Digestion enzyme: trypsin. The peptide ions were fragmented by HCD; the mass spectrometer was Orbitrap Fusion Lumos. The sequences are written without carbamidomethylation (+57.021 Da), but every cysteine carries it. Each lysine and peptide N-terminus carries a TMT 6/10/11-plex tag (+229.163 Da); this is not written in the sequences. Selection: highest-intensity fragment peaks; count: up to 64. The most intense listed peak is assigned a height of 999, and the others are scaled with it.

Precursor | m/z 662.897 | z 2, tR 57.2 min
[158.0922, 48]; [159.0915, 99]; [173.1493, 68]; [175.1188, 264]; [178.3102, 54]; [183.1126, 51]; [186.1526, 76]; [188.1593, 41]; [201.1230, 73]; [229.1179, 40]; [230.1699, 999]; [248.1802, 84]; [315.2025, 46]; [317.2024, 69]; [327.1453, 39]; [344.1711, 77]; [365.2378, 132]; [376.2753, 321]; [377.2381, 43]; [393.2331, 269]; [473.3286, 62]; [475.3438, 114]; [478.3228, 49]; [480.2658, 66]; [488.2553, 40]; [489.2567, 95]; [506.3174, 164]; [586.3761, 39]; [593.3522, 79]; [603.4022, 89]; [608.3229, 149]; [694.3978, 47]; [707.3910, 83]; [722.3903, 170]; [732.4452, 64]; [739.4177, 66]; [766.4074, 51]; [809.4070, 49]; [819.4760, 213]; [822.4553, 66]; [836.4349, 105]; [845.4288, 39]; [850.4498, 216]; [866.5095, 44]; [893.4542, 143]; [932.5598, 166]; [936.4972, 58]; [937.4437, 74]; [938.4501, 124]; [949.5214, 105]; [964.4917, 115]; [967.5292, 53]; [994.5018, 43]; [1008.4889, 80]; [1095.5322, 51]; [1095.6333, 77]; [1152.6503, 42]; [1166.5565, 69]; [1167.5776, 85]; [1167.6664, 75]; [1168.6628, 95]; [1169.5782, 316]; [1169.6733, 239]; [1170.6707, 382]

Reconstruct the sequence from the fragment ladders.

Precursor at m/z 662.897 and 2+, hence neutral mass 1323.779 Da.

y series, read from the C-terminus, starting from water plus a proton (19.018):
y1 376.2753: +357.2575 = K(+229.16)
y2 475.3438: +99.0685 = V
y3 603.4022: +128.0584 = Q
y4 732.4452: +129.0430 = E
y5 819.4760: +87.0308 = S
y6 932.5598: +113.0838 = L/I
From the final y ion to the full peptide (MH+): 392.23 = Y with the terminal +229.16

From a start of one proton (1.007), the b ions read from the N-terminal end:
b1 393.2331: +392.2258 = Y with the terminal +229.16
b2 506.3174: +113.0843 = L/I
b3 593.3522: +87.0348 = S
b4 722.3903: +129.0381 = E
b5 850.4498: +128.0595 = Q
b6 949.5214: +99.0716 = V
Taking water and the last b ion from MH+ leaves 357.25 = K(+229.16)

The matching sequence is YLSEQVK, which has a calculated mass of 1323.780 Da. The masses do not tell L from I, so that choice is not read from the ladders.

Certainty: 0.99
Fragment matches: 376.2753 = y1, 475.3438 = y2, 603.4022 = y3, 732.4452 = y4, 819.4760 = y5, 932.5598 = y6, 393.2331 = b1, 506.3174 = b2, 593.3522 = b3, 722.3903 = b4, 850.4498 = b5, 949.5214 = b6, 586.3761 = y3-NH3, 365.2378 = a1, 478.3228 = a2, 694.3978 = a4, 822.4553 = a5, 230.1699 = intact tag